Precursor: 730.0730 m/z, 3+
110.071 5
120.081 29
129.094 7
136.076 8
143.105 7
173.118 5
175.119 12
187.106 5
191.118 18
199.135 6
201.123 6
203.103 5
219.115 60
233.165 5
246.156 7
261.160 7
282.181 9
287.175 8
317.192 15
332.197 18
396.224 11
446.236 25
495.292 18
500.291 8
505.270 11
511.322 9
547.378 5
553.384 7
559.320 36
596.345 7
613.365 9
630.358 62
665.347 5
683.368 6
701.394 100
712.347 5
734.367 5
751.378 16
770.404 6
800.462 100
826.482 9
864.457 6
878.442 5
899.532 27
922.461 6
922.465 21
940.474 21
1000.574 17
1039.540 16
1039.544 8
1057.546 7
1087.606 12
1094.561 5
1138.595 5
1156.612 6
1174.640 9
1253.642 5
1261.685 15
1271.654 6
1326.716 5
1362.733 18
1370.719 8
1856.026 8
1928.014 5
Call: FAIPAINVTSSSTVVAALEAAR
Confidence: 0.99
Chemical formula: C97H162N26O31
Mass error: +3.3 ppm
Intensity explained: 70%
Backbone bonds with an ion: 18 of 21
Observed mass: 2187.197 Da
Fragment ions:
120.08 → F immonium
175.12 → y(1)
191.12 → a(2)
201.12 → internal-VT
219.12 → b(2)
246.16 → y(2)
282.18 → internal-AIP
317.19 → y(3)
332.20 → b(3)
396.22 → internal-PAIN
446.24 → y(4)
495.29 → internal-PAINV
500.29 → b(5)
559.32 → y(5)
613.37 → b(6)
630.36 → y(6)
701.39 → y(7)
800.46 → y(8)
826.48 → b(8)
899.53 → y(9)
1000.57 → y(10)
1087.61 → y(11)
1174.64 → y(12)
1261.69 → y(13)
1271.65 → b(13)-H2O
1362.73 → y(14)
1370.72 → b(14)-H2O

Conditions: The peptides result from digestion with trypsin.